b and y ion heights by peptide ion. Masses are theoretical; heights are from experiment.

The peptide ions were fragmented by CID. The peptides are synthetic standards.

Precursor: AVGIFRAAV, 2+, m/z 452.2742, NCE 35
171.11; 24 = b2 / 189.12; 2 = y2 / 228.13; 10 = b3 / 260.16; 1 = y3 / 338.71; 1 = y6^2 / 341.22; 32 = b4
358.22; 1 = b7^2 / 367.22; 9 = y7^2 / 393.73; 30 = b8^2 / 416.26; 11 = y4 / 488.29; 4 = b5 / 563.33; 85 = y5
644.39; 5 = b6 / 676.41; 6 = y6 / 715.42; 6 = b7 / 733.44; 100 = y7 / 786.46; 21 = b8

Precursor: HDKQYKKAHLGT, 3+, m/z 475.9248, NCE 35
177.09; 4 = y2 / 253.09; 50 = b2 / 290.17; 8 = y3 / 377.73; 8 = y7^2 / 381.19; 12 = b3 / 400.71; 58 = b6^2
427.23; 81 = y4 / 459.26; 15 = y8^2 / 464.75; 23 = b7^2 / 498.27; 8 = y5 / 500.27; 12 = b8^2 / 509.25; 4 = b4
523.29; 8 = y9^2 / 568.80; 100 = b9^2 / 587.34; 69 = y10^2 / 625.34; 69 = b10^2 / 626.36; 42 = y6 / 644.85; 81 = y11^2
653.85; 23 = b11^2 / 672.31; 12 = b5 / 754.46; 8 = y7

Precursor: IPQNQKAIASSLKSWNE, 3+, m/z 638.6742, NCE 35
211.14; 2 = b2 / 262.10; 5 = y2 / 339.20; 2 = b3 / 355.20; 2 = b6^2 / 388.70; 2 = y6^2 / 390.72; 7 = b7^2
432.22; 1 = y7^2 / 447.26; 9 = b8^2 / 448.18; 8 = y3 / 453.25; 4 = b4 / 475.73; 3 = y8^2 / 482.78; 5 = b9^2
511.25; 2 = y9^2 / 526.30; 7 = b10^2 / 535.21; 7 = y4 / 569.81; 11 = b11^2 / 581.30; 15 = b5 / 603.31; 9 = y11^2
626.36; 10 = b12^2 / 663.31; 23 = y5 / 667.36; 6 = y12^2 / 690.40; 16 = b13^2 / 709.40; 9 = b6 / 731.39; 4 = y13^2
733.92; 6 = b14^2 / 776.39; 22 = y6 / 780.44; 17 = b7 / 788.41; 8 = y14^2 / 826.96; 25 = b15^2 / 852.44; 19 = y15^2
863.43; 19 = y7 / 883.98; 100 = b16^2 / 893.52; 13 = b8 / 900.97; 27 = y16^2 / 950.46; 25 = y8 / 964.56; 4 = b9
1021.49; 18 = y9 / 1051.59; 1 = b10 / 1134.58; 3 = y10

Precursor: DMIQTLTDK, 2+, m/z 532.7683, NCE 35
247.07; 46 = b2 / 262.14; 6 = y2 / 360.16; 28 = b3 / 363.19; 22 = y3 / 409.73; 31 = y7^2 / 475.25; 5 = y8^2
476.27; 12 = y4 / 488.22; 12 = b4 / 577.32; 41 = y5 / 589.27; 7 = b5 / 702.35; 10 = b6 / 705.38; 100 = y6
803.40; 6 = b7 / 818.46; 82 = y7 / 918.42; 2 = b8

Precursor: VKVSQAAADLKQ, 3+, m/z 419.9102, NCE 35
147.08; 7 = y1 / 228.17; 7 = b2 / 252.14; 5 = y4^2 / 271.67; 4 = b5^2 / 275.17; 7 = y2 / 287.66; 23 = y5^2
307.19; 19 = b6^2 / 323.18; 19 = y6^2 / 327.24; 4 = b3 / 342.71; 41 = b7^2 / 358.70; 11 = y7^2 / 378.22; 20 = b8^2
388.26; 22 = y3 / 435.74; 15 = b9^2 / 466.25; 2 = y9^2 / 492.28; 3 = b10^2 / 503.28; 65 = y4 / 515.78; 11 = y10^2
542.33; 8 = b5 / 556.33; 57 = b11^2 / 574.32; 100 = y5 / 579.83; 6 = y11^2 / 613.37; 27 = b6 / 645.36; 20 = y6
684.40; 15 = b7 / 716.39; 5 = y7 / 755.44; 2 = b8 / 983.55; 4 = b10

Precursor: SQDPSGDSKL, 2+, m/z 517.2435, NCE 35
216.10; 41 = b2 / 260.20; 3 = y2 / 331.12; 50 = b3 / 347.23; 17 = y3 / 352.18; 1 = y7^2 / 409.70; 4 = y8^2
428.18; 3 = b4 / 451.70; 7 = b9^2 / 462.26; 3 = y4 / 473.73; 4 = y9^2 / 572.23; 6 = b6 / 606.31; 4 = y6
687.26; 16 = b7 / 703.36; 92 = y7 / 774.29; 8 = b8 / 818.39; 100 = y8 / 902.39; 5 = b9

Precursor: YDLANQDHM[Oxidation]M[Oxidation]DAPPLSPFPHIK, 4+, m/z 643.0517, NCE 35
199.13; 1 = y3^2 / 247.66; 2 = y4^2 / 260.20; 3 = y2 / 279.10; 14 = b2 / 321.19; 2 = y5^2 / 369.72; 69 = y6^2
392.18; 7 = b3 / 397.26; 7 = y3 / 401.90; 1 = y11^3 / 413.23; 41 = y7^2 / 440.24; 2 = y12^3 / 463.22; 7 = b4
479.21; 10 = b8^2 / 489.26; 2 = y13^3 / 494.31; 25 = y4 / 518.30; 6 = y9^2 / 538.27; 4 = y14^3 / 552.72; 2 = b9^2
566.83; 34 = y10^2 / 577.26; 5 = b5 / 583.95; 6 = y15^3 / 602.35; 10 = y11^2 / 622.30; 22 = y16^3 / 626.24; 20 = b10^2
659.86; 4 = y12^2 / 664.98; 5 = y17^3 / 683.76; 11 = b11^2 / 703.00; 38 = y18^3 / 705.32; 10 = b6 / 719.27; 52 = b12^2
726.68; 31 = y19^3 / 733.38; 5 = y13^2 / 738.43; 71 = y6 / 764.37; 100 = y20^3 / 767.80; 34 = b13^2 / 770.67; 7 = b20^3
802.71; 23 = y21^3 / 806.90; 5 = y14^2 / 808.36; 7 = b21^3 / 816.33; 14 = b14^2 / 820.35; 3 = b7 / 825.46; 37 = y7
872.87; 70 = b15^2 / 875.43; 4 = y15^2 / 916.38; 50 = b16^2 / 938.55; 5 = y8 / 957.41; 1 = b8 / 1035.60; 8 = y9
1053.99; 1 = y18^2 / 1089.51; 2 = y19^2 / 1132.65; 6 = y10 / 1437.54; 6 = b12